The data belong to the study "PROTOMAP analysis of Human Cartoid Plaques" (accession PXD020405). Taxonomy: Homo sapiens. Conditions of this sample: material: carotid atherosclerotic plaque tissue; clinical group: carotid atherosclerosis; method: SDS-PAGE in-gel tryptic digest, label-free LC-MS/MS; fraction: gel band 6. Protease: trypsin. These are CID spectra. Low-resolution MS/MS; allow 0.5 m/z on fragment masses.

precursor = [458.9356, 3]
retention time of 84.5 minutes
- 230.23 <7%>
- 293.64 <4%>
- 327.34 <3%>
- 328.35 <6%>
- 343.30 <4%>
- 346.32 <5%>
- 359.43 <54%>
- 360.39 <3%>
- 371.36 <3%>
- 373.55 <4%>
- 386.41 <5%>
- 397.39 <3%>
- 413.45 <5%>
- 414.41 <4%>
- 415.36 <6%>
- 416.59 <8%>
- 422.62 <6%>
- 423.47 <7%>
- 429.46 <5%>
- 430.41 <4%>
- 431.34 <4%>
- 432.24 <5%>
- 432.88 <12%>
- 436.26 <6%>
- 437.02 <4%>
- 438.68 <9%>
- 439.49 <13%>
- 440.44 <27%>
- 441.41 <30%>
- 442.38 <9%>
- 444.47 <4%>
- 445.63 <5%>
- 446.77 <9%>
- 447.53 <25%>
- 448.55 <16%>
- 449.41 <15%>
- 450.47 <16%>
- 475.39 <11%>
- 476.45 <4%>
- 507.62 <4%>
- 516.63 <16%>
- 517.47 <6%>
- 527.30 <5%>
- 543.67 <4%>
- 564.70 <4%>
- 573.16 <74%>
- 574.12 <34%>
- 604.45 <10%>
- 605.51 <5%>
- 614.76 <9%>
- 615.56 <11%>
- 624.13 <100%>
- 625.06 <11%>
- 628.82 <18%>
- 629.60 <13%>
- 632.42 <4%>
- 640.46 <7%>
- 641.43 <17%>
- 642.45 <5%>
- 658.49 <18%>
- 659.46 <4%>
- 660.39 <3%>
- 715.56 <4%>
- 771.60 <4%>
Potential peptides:
1. QLFRIIQMPTK (90%)
Calculated monoisotopic mass: 1373.7853 Da; Share of listed intensity explained: 31%; Backbone bonds with an ion: 4 of 10; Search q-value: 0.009; From protein: TBC1 domain family member 31 (TBC1D31, Q96DN5); Position in protein: 247-257; Protein's organism: Homo sapiens; Neutral mass: 1373.785 Da; Residues the ladder does not order: L2-I5, M8-K11
Explained peaks:
y(5) 604.45
y(6) 2+ 359.43
y(10) 2+ 624.13
b(5) 658.49
b(6) 771.60
b(7) 2+ 450.47
b(7)-H2O 2+ 441.41
b(5) iso1 659.46